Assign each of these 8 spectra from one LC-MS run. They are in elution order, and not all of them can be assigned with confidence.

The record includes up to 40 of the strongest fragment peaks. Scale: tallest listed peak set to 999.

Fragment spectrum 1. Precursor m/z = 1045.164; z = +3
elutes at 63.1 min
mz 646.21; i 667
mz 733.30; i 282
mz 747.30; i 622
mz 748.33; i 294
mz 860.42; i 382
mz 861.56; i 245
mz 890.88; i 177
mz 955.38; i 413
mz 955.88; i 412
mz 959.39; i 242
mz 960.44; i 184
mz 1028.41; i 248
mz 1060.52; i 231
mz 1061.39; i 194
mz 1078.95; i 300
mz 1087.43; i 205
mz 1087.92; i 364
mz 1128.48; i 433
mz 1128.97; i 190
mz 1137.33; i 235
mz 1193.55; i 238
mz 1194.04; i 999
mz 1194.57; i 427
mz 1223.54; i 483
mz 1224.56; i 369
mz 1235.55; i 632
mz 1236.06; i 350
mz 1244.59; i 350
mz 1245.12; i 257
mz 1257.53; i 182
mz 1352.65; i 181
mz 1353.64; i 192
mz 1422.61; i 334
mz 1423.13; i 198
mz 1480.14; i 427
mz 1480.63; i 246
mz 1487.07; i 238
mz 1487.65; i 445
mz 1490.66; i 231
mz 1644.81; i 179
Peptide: [TMTpro]-EGELPQQSSGYYHEYTVITPGSDDR picked at isotope +1 0.95
Bonds covered: 12 of 24 | From protein: Guanyl-specific ribonuclease St (RNase St) (KY5_6618, A0A291QJF5) | Position in protein: 80-104
Fragment ions: b18(2+) = 1194.04, y6 = 646.21, y7 = 747.30, y11 = 1223.54, b24(2+) = 1480.14, b14(2+) = 955.38, y8 = 860.42, y11 M+1 = 1224.56, b19(2+) = 1244.59, b23(2+) = 1422.61, y7 M+1 = 748.33, b4 = 733.30, b15-NH3(2+) or b15-H2O(2+) = 1028.41, b11 = 1480.63, y8 M+1 = 861.56, y9 = 959.39, b17(2+) = 1137.33, y10 = 1060.52, b16(2+) = 1087.43, y10 M+1 = 1061.39, y12 M+1 = 1353.64, y9 M+1 = 960.44, y22(2+) = 1257.53, y12 = 1352.65, b13(2+) = 890.88

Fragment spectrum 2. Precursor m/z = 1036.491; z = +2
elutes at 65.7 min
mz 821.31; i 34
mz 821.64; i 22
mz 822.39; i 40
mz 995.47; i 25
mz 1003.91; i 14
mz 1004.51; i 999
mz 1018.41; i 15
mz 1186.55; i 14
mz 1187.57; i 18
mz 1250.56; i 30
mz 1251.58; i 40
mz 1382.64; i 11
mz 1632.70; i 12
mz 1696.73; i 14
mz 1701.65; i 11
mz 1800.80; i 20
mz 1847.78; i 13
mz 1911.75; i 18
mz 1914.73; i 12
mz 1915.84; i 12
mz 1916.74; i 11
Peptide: [TMTpro]-ASYSM[Oxidation]Q[Deamidated]FDSYAEVPR 0.35; or [TMTpro]-ASYSM[Oxidation]QFDSYAEVPR picked at isotope +1 0.15
A deamidated peptide is hard to tell from a heavier isotope of the unmodified one.
Fragment ions (best match): b8 = 1251.58, y7 = 821.31, b13 = 1800.80, b12 = 1701.65

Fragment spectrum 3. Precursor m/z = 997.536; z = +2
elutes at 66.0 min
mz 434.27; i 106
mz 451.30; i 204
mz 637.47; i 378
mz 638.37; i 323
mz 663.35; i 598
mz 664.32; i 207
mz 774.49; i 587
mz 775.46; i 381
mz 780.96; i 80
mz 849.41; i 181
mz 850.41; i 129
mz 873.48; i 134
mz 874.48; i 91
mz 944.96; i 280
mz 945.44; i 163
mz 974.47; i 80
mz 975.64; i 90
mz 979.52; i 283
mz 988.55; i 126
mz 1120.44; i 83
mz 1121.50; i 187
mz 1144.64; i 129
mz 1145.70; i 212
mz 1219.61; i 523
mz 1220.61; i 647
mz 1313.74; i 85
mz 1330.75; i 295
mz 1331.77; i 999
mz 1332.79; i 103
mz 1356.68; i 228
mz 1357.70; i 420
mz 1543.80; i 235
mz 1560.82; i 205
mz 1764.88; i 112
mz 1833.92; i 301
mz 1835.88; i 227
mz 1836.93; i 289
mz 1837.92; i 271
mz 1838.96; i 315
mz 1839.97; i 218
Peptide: [TMTpro]-EGGDGEGTLVHWK[TMTpro] picked at isotope +1 0.99
Bonds covered: 7 of 12 | From protein: KanY protein (KY5_6795, A0A291QK33) | Position in protein: 45-57
Fragment ions: b4 = 663.35, y3 = 774.49, b10 = 1219.61, y3 M+1 = 775.46, y2 = 637.47, y9 = 1330.75, a8 = 979.52, b11 = 1356.68, b4 M+1 = 664.32, y1 = 451.30, b6 = 849.41, y4 = 873.48, y7 = 1144.64, b1 = 434.27, y4 M+1 = 874.48, y9-NH3 = 1313.74, b9 = 1120.44

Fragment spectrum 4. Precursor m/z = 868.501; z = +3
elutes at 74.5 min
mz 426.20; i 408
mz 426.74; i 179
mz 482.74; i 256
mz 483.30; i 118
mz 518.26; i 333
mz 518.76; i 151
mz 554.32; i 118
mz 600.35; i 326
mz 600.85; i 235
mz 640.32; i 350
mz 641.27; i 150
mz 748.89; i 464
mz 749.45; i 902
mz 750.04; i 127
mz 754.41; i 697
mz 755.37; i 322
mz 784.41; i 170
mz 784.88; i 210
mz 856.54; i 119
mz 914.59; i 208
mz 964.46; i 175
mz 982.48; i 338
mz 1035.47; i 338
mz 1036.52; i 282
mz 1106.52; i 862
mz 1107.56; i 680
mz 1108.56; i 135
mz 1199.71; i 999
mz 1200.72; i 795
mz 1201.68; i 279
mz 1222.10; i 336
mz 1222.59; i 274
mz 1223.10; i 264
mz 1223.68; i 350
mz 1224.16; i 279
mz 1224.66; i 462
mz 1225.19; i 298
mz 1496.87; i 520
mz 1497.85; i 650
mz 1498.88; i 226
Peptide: [TMTpro]-GYDGGPLAAPSLPSTPLK[TMTpro]PR picked at isotope +1 0.90
Bonds covered: 8 of 19 | From protein: Pirin (KY5_7605c, A0A291QMD6) | Position in protein: 298-317
Fragment ions: y8 = 1199.71, y11(2+) = 749.45, b9 = 1106.52, y8 M+1 = 1200.72, b5 = 754.41, b9 M+1 = 1107.56, y11 = 1496.87, b6(2+) = 426.20, b3 = 640.32, b8 = 1035.47, y17(2+) = 982.48, y8(2+) = 600.35, b5 M+1 = 755.37, b8 M+1 = 1036.52, b7(2+) = 482.74, y12(2+) = 784.88, y5 = 914.59, b7 = 964.46, b3 M+1 = 641.27

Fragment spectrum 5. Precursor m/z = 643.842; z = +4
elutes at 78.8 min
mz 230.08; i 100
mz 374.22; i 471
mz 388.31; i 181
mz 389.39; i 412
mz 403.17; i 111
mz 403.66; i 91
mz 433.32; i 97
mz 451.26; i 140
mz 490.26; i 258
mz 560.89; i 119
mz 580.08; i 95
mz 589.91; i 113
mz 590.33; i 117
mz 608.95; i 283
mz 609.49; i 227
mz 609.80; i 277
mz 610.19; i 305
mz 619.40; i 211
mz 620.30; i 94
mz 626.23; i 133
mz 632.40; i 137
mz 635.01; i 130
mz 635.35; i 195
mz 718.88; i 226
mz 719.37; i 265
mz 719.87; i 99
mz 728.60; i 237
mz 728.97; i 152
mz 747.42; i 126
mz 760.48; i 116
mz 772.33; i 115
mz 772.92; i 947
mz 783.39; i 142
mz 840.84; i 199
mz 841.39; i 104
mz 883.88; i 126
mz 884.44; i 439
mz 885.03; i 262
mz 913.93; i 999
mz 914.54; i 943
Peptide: [TMTpro]-QWWSDQGDDLK[TMTpro]NTLTR picked at isotope +1 0.98
Bonds covered: 8 of 15 | From protein: Putative secreted protease (KY5_3060c, A0A291Q939) | Position in protein: 476-491
Fragment ions: y13(2+) = 884.44, y3 = 389.39, y10(2+) = 719.37, y4 = 490.26, b2 = 619.40, y12(2+) = 840.84, y11(2+) = 783.39, y12(3+) = 560.89, y13(3+) = 589.91, b1 = 433.32, b2 M+1 = 620.30

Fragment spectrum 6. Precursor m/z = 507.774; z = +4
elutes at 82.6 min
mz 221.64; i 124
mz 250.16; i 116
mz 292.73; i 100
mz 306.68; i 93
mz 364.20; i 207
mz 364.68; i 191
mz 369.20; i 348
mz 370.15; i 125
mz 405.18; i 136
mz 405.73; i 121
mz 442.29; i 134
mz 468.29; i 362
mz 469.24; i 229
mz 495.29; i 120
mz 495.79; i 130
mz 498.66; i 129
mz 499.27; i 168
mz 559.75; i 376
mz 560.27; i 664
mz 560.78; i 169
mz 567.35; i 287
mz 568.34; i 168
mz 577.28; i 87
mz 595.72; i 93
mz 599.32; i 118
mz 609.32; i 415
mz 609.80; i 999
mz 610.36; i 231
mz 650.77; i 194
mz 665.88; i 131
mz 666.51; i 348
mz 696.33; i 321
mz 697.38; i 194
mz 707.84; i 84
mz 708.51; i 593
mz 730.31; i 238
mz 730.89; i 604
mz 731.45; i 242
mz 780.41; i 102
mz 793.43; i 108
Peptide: [TMTpro]-HGLDFDEVIEVVHGR picked at isotope +2 0.99
Bonds covered: 12 of 14 | From protein: Phosphatase YfbT (KY5_2413c, A0A291Q6T2) | Position in protein: 41-55
Fragment ions: b8(2+) = 609.80, b7(2+) = 560.27, y4 = 468.29, y3 = 369.20, y6 = 696.33, y5 = 567.35, b10(2+) = 730.31, b4(2+) = 364.20, b2 = 499.27, y7(2+) = 405.18, b1 = 442.29, b9(2+) = 665.88, y3 M+1 = 370.15, b1(2+) = 221.64, b6(2+) = 495.29, b2(2+) = 250.16, b11(2+) = 780.41, b3(2+) = 306.68, y10(2+) = 577.28, y12(2+) = 707.84

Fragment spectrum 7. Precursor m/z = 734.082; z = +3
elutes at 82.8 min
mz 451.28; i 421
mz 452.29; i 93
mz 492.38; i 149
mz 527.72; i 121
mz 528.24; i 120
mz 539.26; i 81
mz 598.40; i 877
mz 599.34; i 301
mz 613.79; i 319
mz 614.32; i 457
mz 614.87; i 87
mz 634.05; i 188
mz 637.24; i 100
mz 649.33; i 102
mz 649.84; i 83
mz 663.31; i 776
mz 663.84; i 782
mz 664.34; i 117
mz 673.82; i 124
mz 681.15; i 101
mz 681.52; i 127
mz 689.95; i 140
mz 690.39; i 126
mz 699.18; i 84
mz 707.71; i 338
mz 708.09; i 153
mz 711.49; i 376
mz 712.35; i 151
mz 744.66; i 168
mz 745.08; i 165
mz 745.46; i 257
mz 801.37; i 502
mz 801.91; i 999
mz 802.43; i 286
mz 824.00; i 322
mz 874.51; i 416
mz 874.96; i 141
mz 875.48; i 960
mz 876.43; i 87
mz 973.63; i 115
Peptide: [TMTpro]-LHEEGIAGDVYLFK[TMTpro] picked at isotope +1 0.99
Bonds covered: 7 of 13 | From protein: Pup--protein ligase (pafA, A0ABY3WNA6) | Position in protein: 97-110
Fragment ions: b12(2+) = 801.91, y2 = 598.40, b10(2+) = 663.84, b9(2+) = 614.32, y1 = 451.28, y4 = 874.51, y3 = 711.49, y2 M+1 = 599.34, b11(2+) = 745.08, y3 M+1 = 712.35, b6(2+) = 492.38, b13(2+) = 874.96, b7(2+) = 527.72, y5 = 973.63, y1 M+1 = 452.29

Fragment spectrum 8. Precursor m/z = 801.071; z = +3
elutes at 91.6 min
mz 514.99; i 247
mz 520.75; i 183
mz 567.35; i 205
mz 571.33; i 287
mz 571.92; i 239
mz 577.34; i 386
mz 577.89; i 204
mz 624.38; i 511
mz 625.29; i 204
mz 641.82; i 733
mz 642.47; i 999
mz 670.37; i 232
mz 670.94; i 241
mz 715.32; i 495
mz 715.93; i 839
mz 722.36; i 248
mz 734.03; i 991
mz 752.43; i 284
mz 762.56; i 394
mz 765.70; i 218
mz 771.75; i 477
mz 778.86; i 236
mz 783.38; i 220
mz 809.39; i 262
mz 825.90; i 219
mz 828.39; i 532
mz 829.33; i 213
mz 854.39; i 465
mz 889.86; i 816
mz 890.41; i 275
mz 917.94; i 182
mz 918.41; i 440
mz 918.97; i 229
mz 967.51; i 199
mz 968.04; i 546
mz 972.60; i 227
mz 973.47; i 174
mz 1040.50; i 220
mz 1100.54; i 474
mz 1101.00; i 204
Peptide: [TMTpro]-SQIDEYLEFYGGAGVQHIA 0.90
Bonds covered: 9 of 18
Fragment ions: b13(2+) = 889.86, y6 = 624.38, b9(2+) = 715.32, b17(2+) = 1100.54, b12(2+) = 854.39, b14(2+) = 918.41, y8 = 752.43, y9 = 809.39, y10 = 972.60, b6 = 1040.50, b11(2+) = 825.90, y5 = 567.35, y6 M+1 = 625.29, b15(2+) = 967.51, y10 M+1 = 973.47

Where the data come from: Species: Streptomyces formicae. Proteins were cut into peptides with trypsin. Tandem mass spectra were obtained on Orbitrap Eclipse by means of CID fragmentation. MS2 resolution: low (0.5 m/z tolerance).